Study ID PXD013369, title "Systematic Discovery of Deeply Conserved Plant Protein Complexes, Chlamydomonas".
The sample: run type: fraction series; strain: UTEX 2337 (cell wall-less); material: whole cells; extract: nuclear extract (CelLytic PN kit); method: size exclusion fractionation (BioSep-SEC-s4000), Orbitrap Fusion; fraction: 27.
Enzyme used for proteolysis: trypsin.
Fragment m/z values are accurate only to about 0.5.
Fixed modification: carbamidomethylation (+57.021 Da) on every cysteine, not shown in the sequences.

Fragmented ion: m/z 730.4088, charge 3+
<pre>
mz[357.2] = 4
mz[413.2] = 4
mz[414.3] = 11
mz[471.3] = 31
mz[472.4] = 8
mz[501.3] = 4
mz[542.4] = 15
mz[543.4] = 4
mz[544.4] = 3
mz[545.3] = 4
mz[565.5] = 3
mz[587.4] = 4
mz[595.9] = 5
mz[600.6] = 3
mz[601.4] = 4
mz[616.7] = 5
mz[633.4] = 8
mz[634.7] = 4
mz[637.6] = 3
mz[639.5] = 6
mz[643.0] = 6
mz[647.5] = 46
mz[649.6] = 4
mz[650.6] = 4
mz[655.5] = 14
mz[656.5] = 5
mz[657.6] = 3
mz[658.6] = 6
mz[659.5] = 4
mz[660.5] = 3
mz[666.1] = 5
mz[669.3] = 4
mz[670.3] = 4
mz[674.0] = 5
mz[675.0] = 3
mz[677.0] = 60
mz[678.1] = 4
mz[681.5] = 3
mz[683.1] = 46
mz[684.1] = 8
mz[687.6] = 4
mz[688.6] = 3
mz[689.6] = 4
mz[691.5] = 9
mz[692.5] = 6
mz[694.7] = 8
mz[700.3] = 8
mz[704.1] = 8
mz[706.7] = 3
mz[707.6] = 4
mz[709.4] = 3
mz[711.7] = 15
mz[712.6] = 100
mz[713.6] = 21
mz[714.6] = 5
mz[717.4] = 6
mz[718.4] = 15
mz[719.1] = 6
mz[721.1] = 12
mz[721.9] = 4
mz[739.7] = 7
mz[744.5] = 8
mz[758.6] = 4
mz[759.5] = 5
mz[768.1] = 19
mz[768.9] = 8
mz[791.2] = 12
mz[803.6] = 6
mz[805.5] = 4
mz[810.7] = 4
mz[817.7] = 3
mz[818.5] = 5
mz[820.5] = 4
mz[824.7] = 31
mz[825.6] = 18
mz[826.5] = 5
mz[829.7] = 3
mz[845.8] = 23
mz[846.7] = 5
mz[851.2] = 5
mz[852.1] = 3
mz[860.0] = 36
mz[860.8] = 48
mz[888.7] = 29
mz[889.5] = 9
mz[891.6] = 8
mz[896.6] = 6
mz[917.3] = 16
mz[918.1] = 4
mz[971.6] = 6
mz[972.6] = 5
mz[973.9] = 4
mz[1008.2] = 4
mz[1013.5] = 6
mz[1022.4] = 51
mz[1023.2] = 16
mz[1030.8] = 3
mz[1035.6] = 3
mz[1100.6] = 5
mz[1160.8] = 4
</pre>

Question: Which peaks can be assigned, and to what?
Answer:
414.3 y4
471.3 y5
542.4 y6
655.5 y7
712.6 y8
825.6 y9
896.6 y10
601.4 y13^2
891.6 b8
647.5 b12^2
683.1 b13^2
768.1 b15^2
824.7 b16^2
860.0 b17^2
888.7 b18^2
917.3 b19^2
1022.4 b21^2
472.4 y5 iso1
543.4 y6 iso1
656.5 y7 iso1
713.6 y8 iso1
826.5 y9 iso1

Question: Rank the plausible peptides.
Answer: AEFPHPLVPSFAALGLAGGPIK
Assignment confidence: secure, 99%

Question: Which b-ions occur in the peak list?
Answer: b8, b12, b13, b15, b16, b17, b18, b19 and b21.

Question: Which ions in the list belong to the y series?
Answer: y4, y5, y6, y7, y8, y9, y10 and y13.

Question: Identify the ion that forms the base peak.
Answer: Peak m/z 712.6 -> y8: the last 8 residues (GLAGGPIK), charge 1+.

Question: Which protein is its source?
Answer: Acyl-CoA oxidase (CHLRE_16g695100v5, A0A2K3CS90), residues 102 to 123.